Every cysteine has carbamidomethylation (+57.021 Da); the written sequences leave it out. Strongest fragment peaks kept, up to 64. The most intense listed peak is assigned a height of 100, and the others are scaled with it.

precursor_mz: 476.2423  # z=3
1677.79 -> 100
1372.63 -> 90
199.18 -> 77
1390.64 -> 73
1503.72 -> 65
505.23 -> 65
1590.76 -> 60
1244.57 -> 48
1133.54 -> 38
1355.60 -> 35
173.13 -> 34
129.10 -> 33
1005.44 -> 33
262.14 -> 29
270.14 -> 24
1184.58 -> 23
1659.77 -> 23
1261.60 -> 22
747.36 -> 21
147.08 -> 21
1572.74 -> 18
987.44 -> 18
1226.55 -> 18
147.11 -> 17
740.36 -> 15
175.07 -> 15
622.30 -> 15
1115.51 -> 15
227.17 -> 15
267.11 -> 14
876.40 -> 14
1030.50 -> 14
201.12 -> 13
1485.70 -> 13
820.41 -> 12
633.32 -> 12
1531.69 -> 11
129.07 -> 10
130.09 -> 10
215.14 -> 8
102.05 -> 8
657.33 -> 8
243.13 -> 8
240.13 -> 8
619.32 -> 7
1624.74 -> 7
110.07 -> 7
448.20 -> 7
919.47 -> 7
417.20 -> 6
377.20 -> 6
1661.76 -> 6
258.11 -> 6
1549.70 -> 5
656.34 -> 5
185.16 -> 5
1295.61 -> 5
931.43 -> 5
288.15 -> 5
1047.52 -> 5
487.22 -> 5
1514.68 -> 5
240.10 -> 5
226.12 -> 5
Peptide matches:
  IEHQGDKLEMAR | 90%
Order not fixed by the main ion series: I1-E2, G5-K7, L8-E9, M10-R12
Peak annotations: 1184.58: y10, 1030.50: y9-NH3, 215.14: a2, 102.05: E immonium, 243.13: b2, 619.32: y5, 110.07: H immonium, 919.47: y8, 377.20: y3, 1295.61: y11-H2O, 1047.52: y9

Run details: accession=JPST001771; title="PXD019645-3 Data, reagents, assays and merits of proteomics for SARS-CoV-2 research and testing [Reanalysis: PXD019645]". Recorded for this sample: material: cells. Peptides were produced with trypsin as the protease. The experiment used Orbitrap Fusion Lumos as its mass spectrometer.